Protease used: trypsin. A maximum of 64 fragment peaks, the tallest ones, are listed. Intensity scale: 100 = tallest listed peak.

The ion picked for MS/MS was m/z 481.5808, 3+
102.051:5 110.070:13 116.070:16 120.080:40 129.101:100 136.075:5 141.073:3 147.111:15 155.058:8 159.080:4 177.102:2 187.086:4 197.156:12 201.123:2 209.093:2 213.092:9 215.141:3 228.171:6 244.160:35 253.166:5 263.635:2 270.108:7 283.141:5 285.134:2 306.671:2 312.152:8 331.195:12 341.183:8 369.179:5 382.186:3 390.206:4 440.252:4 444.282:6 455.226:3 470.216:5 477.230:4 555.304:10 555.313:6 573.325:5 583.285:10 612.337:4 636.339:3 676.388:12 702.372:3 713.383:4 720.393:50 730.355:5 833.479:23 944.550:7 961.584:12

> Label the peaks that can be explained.
116.070 -> y1, 120.080 -> imm. F, 263.635 -> b5^2, 270.108 -> int. GPD, 283.141 -> b6-H2O^2, 306.671 -> y6^2, 341.183 -> b3, 369.179 -> int. GPDV, 440.252 -> y4-H2O, 455.226 -> b4, 555.313 -> y5, 583.285 -> b6, 612.337 -> y6, 713.383 -> y7, 730.355 -> b7

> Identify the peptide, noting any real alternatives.
DKPNAGFTGPDVKP
P(correct): 98%
Also possible: none in contention

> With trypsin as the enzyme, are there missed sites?
It has none.

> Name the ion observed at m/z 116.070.
For m/z 116.070, the assignment is y1: the last residue (P), charge 1+.